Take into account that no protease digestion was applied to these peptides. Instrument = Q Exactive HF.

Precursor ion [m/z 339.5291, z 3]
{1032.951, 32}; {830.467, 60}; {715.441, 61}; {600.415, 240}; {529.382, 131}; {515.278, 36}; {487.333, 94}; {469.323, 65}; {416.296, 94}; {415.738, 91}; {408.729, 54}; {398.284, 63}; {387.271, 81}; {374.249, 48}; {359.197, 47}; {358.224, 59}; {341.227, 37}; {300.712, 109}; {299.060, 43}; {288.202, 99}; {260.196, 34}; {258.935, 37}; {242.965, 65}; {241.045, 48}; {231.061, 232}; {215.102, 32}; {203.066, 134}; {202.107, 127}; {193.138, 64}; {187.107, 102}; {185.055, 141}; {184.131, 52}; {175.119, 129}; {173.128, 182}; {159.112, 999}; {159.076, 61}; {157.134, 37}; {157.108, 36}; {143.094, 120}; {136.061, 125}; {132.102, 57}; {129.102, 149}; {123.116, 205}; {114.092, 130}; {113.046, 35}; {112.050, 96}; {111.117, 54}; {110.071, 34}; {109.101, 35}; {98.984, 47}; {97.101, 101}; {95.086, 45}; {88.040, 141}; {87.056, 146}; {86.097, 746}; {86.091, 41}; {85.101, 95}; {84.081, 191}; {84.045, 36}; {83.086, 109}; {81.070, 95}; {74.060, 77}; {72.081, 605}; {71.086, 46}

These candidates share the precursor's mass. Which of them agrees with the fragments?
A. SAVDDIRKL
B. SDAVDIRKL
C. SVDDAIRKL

Best fit: C
The b and y ion matches total 5 for A, 5 for B and 11 for C.

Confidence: almost certain
Fragment matches:
132.102: y1
260.196: y2
416.296: y3
529.382: y4
600.415: y5
300.712: y5^2
715.441: y6
358.224: y6^2
830.467: y7
415.738: y7^2
187.107: b2
114.092: y1-H2O
398.284: y3-H2O
159.112: a2
203.066: int DD-CO
215.102: int VD
231.061: int DD
341.227: int AIR
469.323: int AIRK
72.081: imm(V)
84.081: imm(K-NH3)
86.097: imm(L/I)
88.040: imm(D)